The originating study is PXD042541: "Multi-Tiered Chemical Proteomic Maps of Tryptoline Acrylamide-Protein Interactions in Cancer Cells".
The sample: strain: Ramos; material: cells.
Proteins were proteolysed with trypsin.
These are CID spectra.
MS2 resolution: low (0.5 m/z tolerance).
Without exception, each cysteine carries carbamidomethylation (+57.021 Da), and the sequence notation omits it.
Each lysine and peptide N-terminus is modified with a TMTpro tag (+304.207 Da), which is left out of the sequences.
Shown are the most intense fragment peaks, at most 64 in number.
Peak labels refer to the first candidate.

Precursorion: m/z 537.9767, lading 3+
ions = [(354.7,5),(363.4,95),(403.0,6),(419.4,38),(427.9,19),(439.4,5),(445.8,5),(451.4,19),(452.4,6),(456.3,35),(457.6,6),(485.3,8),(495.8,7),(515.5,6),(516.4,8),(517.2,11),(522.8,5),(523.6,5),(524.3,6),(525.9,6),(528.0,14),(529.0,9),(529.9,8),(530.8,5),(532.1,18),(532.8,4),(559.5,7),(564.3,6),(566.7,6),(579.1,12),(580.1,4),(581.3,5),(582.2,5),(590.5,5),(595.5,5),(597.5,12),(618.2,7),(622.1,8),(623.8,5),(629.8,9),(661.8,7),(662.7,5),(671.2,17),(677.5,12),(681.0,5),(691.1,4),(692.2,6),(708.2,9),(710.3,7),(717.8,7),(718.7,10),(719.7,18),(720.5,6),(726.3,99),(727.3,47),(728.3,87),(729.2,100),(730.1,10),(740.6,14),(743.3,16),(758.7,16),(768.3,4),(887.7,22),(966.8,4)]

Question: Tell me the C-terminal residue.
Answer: Arginine (R)

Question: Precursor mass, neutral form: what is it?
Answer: (m/z − 1.00728) × 3 = 1610.908 Da.

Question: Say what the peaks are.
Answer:
456.3 y4
363.4 y6²⁺ +LR
427.9 y7²⁺ +E
597.5 y10²⁺ +PLE
419.4 b1 +N
516.4 b2 +P
629.8 b3 +L
758.7 b4 +E
887.7 b5 +E
579.1 b7²⁺ +LR
671.2 b9²⁺ +PS
719.7 b10²⁺ +P
740.6 b4-H2O

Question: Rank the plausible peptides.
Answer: NPLEELRPSPR (0.99)

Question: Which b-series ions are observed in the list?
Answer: b1, b2, b3, b4, b5, b7, b9 and b10.

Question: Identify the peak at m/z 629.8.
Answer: mz=629.8; ion=b3; description=the first 3 residues (NPL), charge 1+

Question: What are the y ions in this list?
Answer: y4, y6, y7 and y10.